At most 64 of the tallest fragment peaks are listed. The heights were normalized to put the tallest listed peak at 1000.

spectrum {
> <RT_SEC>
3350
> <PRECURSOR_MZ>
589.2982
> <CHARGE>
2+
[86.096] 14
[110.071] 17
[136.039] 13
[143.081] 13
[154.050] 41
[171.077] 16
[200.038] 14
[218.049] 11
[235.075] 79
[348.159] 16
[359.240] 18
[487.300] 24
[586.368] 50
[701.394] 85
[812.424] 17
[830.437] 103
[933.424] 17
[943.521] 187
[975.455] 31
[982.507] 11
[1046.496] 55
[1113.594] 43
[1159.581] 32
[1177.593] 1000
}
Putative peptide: SM(ox)LEDVQRAL (high, 99%)
PTMs: oxidation on M2; Molecular formula: C48H84N14O18S; Monoisotopic mass: 1176.5809 Da; Precursor error: +0.8 ppm; Explained intensity: 89%; Backbone bonds with an ion: 8 of 9; Protein match: RNA-binding protein 28 (RBM28, Q9NW13); Location: 53-62; Neutral mass: 1176.582 Da
Peak annotations: {"y3": 359.240, "y4": 487.300, "y5": 586.368, "y6": 701.394, "y7": 830.437, "y8": 943.521, "b2": 235.075, "b3": 348.159, "b8": 975.455, "b9": 1046.496, "y7-H2O": 812.424, "b2-CH4SO": 171.077, "p": 1177.593, "immonium L/I": 86.096}

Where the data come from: The sample was sourced from Homo sapiens. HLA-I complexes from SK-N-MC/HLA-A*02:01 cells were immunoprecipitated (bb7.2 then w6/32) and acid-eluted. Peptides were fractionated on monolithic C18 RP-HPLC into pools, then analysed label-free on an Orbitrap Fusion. Sample details: run type: fraction series; strain: SK-N-MC expressing HLA-A*02:01; material: cells; health: Ewing sarcoma; treatment: untreated; extract: HLA class I peptides (bb7.2 immunoprecipitation); fraction: 7. Protease digestion: not performed. The experiment used Orbitrap Fusion as its mass spectrometer.